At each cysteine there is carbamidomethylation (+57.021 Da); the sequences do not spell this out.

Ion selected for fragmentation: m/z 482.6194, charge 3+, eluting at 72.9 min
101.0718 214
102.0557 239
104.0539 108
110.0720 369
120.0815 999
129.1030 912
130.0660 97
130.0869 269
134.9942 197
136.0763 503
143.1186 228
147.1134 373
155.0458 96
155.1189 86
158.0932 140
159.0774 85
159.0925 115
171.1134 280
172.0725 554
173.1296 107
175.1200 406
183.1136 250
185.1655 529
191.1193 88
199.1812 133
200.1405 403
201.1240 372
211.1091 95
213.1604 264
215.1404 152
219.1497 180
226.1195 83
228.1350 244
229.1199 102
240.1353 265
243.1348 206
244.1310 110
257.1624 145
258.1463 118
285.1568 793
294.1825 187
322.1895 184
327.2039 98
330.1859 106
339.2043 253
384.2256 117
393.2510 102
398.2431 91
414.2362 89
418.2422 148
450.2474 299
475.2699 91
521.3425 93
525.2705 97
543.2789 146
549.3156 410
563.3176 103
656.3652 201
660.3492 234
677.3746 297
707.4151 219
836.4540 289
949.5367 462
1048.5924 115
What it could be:
1) LGNLVIEADKVFK, secure, 99%
Mods: none
Molecular formula: C67H112N16O19
Precursor mass error: +5.1 ppm
Matched intensity: 40%
Bond coverage: 10 of 12
Source protein: Energy-dependent translational throttle protein EttA (oleB, Q1Q5R4)
Protein positions: 324-336
Precursor neutral mass: 1444.836 Da
Stretches of unproven order: L1-G2, A8-D9
What each peak is: {"147.1134": "y1+", "294.1825": "y2+", "393.2510": "y3+", "521.3425": "y4+", "707.4151": "y6+", "836.4540": "y7+", "949.5367": "y8+", "475.2699": "y8++", "171.1134": "b2+", "285.1568": "b3+", "398.2431": "b4+", "129.1030": "y1-H2O+", "130.0869": "y1-NH3+", "143.1186": "a2+", "257.1624": "a3+", "327.2039": "int NLV", "384.2256": "int GNLV", "414.2362": "int ADKV", "102.0557": "E immonium", "120.0815": "F immonium"}

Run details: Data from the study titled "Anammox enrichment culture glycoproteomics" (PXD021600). Organisms in this study: Candidatus Kuenenia stuttgartensis and Candidatus Brocadia sapporoensis. The protease used was trypsin. MS/MS on Q Exactive, fragmentation by HCD.